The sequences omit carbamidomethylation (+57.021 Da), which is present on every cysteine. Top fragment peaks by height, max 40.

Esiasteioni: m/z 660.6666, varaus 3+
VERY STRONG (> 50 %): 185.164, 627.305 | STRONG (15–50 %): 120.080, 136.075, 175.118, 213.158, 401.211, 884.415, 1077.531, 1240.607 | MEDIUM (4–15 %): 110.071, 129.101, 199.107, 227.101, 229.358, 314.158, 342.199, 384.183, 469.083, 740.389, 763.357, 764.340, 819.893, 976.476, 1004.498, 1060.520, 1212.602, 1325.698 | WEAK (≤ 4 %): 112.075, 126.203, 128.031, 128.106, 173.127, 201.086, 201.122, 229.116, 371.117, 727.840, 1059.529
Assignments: y1 +R 175.118, y3 +PE 401.211, y5 +PE 627.305, y5^2 314.158, y6 +I 740.389, y8 +TY 1004.498, y12^2 727.840, y13^2 +A 763.357, y14^2 +L 819.893, y15^2 +E 884.415, b2 +IV 213.158, b3 +E 342.199, b10 1077.531, b11 +Y 1240.607, y3-NH3 384.183, b10-H2O 1059.529, a2 185.164, a11 1212.602, int. PE-CO 199.107, int. VE-CO 201.122, int. PE 227.101, int. VE 229.116, immonium Y 136.075
What it could be:
1. IVELAEALDTYIPEPER, carrying a sodium ion in place of a proton (+21.982 Da) at an undetermined site (prob. 90%)
Neutral mass: 1978.978 Da

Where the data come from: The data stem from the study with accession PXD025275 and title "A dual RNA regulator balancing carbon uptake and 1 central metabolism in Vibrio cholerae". The sample comes from Vibrio cholerae O1 biovar El Tor str. N16961. Co-immunoprecipitation proteomics to identify proteins binding the small protein VcdP in Vibrio cholerae. Wild-type cells carrying an empty vector control or a SPA-tagged VcdP over-expression plasmid were pulled down with anti-FLAG antibody, in three replicates each. Digestion enzyme: trypsin. The instrument was Q Exactive Plus, and the fragmentation method was HCD.